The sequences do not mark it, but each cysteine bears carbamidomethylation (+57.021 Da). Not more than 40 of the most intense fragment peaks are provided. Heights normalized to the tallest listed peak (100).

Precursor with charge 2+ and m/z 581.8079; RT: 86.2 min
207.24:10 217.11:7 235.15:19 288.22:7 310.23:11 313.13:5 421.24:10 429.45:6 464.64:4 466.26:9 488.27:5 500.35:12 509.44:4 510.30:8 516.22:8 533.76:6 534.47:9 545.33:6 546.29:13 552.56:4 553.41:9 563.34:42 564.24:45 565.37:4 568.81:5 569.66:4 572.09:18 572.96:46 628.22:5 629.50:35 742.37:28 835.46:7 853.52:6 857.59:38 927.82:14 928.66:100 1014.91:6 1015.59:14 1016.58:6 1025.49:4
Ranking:
* FSADIEALYK(+6)	confident
Mods: a heavy SILAC label on K10 | Mass error: -0.1 ppm | Backbone bonds with an ion: 6 of 9 | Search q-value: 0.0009 | Source protein: Transaldolase NQM1 (NQM1, P53228) | Position in protein: 318-327 | Species: Saccharomyces cerevisiae | Precursor neutral mass: 1161.601 Da
Fragment annotation: a2 (207.24), b2-H2O (217.11), b2 (235.15), b3-H2O (288.22), b4 (421.24), y4 (500.35), b5-H2O (516.22), b5 (534.47), prec-H2O++ (572.96), y5 (629.50), y6 (742.37), y7 (857.59), y8 (928.66), y9 (1015.59), y9 13C (1016.58)

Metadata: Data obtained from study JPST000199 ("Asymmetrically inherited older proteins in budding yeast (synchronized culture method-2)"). This sample is of Saccharomyces cerevisiae origin. Sample details: run type: fraction series; material: daughter cells; time: one synchronized cell cycle from virgin G1 cells; fraction: 4. Peptides were generated by digestion with trypsin. Acquired on LTQ Orbitrap. Fragment m/z values are accurate only to about 0.5.